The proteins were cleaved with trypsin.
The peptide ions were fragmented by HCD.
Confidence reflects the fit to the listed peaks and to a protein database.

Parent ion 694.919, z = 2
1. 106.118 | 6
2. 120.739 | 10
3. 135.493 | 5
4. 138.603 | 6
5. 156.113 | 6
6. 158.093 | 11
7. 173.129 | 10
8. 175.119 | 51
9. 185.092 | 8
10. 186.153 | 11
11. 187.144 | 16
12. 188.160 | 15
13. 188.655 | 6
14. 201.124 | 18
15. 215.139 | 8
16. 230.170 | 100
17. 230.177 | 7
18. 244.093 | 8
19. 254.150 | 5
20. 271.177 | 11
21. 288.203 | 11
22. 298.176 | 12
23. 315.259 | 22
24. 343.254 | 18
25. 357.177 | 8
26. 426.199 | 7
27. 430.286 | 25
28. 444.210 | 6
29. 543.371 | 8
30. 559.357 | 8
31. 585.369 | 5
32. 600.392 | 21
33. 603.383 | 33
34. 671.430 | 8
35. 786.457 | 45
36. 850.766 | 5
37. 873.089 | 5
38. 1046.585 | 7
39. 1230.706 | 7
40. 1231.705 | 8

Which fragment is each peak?
y1 +R 175.119 | y2 +I 288.203 | y5 +LTT 603.383 | y10 1046.585 | b1 +[TMT6plex]-L 343.254 | b2 +S 430.286 | b3 +I 543.371 | b4 +G 600.392 | b5 +A 671.430 | b6 +D 786.457 | y1-NH3 158.093 | y2-NH3 271.177 | y5-H2O 585.369 | a1 315.259 | internal SI-CO 173.129 | internal LT-CO 187.144 | internal SI 201.124 | internal LT 215.139 | internal GAD 244.093 | internal IGAD 357.177 | whole tag 230.170

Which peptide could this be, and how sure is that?
1. [TMT6plex]-LSIGADLTTIR (prob. 0.99)

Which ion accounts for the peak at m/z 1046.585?
Peak m/z 1046.585 -> y10: the last 10 residues (SIGADLTTIR), charge 1+.

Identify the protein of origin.
Protein dalmatian (dmt, Q9VH89), residues 48 to 58.

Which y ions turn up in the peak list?
y1, y2, y5 and y10.